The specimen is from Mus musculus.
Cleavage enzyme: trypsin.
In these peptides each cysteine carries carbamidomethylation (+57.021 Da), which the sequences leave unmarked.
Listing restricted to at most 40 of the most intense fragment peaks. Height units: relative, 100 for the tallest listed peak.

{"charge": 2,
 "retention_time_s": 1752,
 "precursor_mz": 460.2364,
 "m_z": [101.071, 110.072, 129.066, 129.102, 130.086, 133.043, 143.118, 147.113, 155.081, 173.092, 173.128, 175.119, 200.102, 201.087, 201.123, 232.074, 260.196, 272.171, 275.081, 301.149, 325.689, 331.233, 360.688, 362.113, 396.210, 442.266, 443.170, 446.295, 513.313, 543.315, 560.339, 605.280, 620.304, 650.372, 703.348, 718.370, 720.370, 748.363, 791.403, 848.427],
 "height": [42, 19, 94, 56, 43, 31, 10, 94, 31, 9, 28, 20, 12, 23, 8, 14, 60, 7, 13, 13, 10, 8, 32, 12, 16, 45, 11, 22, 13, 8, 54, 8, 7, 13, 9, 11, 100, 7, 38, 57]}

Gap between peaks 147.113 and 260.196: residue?
A difference of 113.083 is observed; it matches leucine or isoleucine (L/I), residue mass 113.084.

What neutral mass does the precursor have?
(m/z − 1.00728) × 2 = 918.458 Da.

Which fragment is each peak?
101.07  a2
129.07  b2
129.10  y1-18
130.09  y1-17
133.04  C(cam) immonium
147.11  y1
200.10  b3
232.07  internal AC
260.20  y2
275.08  internal CN
301.15  internal NSV
360.69  y6(2+)
362.11  internal CNS
396.21  y7(2+)
446.30  y4
543.32  y5-17
560.34  y5
703.35  y6-17
720.37  y6
791.40  y7
848.43  y8

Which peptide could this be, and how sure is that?
AGACNSVIK
Assignment confidence: confident
Could also be: -

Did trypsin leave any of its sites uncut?
None.

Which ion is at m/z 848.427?
m/z 848.427 is due to y8, that is, the last 8 residues (GACNSVIK), charge 1+.